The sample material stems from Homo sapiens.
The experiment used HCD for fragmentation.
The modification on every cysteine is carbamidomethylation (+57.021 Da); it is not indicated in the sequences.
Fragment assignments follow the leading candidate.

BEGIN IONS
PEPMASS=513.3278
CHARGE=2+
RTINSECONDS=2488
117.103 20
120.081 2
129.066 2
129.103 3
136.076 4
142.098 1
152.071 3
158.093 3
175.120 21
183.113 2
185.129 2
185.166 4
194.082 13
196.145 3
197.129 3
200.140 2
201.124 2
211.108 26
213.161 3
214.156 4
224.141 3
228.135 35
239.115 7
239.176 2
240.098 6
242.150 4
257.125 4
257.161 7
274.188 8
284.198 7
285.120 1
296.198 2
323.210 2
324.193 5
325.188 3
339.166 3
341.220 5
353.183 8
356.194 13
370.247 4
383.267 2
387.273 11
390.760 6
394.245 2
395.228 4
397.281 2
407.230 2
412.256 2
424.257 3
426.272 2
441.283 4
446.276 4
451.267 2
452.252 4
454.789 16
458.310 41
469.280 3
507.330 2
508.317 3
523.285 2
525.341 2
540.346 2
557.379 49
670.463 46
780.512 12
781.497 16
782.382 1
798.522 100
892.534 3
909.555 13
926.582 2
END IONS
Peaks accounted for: 175.120: y1; 274.188: y2; 387.273: y3; 458.310: y4; 557.379: y5; 670.463: y6; 798.522: y7; 926.582: y8; 228.135: b2; 356.194: b3; 469.280: b4; 158.093: y1-NH3; 257.161: y2-NH3; 370.247: y3-NH3; 441.283: y4-NH3; 540.346: y5-NH3; 781.497: y7-NH3; 909.555: y8-NH3; 211.108: b2-NH3; 339.166: b3-NH3; 451.267: b4-H2O; 452.252: b4-NH3; 200.140: a2; 185.129: int(AL); 185.166: int(LV-CO); 213.161: int(LV); 214.156: int(QL-CO); 242.150: int(QL); 257.125: int(QQ); 284.198: int(LVA); 341.220: int(QLV); 383.267: int(VALV); 397.281: int(LVAL); 412.256: int(QLVA)
Sequence: VQQLVALVR, 0.99
Organism: Homo sapiens | Residues whose order the peaks leave open: none